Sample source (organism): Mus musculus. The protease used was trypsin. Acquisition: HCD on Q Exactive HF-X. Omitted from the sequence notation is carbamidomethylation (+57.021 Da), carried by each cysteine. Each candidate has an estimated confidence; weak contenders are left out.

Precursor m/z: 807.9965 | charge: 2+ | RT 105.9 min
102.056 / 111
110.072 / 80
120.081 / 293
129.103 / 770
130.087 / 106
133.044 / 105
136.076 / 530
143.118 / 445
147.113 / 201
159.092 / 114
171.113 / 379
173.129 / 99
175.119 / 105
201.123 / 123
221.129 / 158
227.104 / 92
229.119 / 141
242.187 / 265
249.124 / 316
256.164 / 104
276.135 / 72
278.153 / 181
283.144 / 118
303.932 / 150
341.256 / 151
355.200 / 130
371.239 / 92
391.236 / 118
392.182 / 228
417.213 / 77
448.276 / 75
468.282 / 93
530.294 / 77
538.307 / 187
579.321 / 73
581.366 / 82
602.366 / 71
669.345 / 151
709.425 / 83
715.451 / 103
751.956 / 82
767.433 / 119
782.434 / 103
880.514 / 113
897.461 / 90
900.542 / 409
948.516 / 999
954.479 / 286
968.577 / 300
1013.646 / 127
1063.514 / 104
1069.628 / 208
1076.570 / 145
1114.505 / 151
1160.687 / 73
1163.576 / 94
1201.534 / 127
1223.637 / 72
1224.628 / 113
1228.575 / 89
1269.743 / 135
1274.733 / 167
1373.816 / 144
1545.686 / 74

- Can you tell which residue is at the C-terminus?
  The residue is lysine (K).

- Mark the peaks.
  102.056,imm E
120.081,imm F
129.103,y1-H2O
130.087,y1-NH3
147.113,y1
242.187,b2
341.256,b3
448.276,y4
602.366,b5
715.451,b6
900.542,y8
1160.687,y10
1274.733,y11
1373.816,y12

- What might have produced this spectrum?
  LKVNFLPEIITLSK
Reliability: very high, 99%
Probably mixed in: LDYFQPSFESLIR/2 at m/z 807.91, with y1 175.119, b2 229.119, b3 392.182, y8 948.516, y9 1076.570, y10 1223.637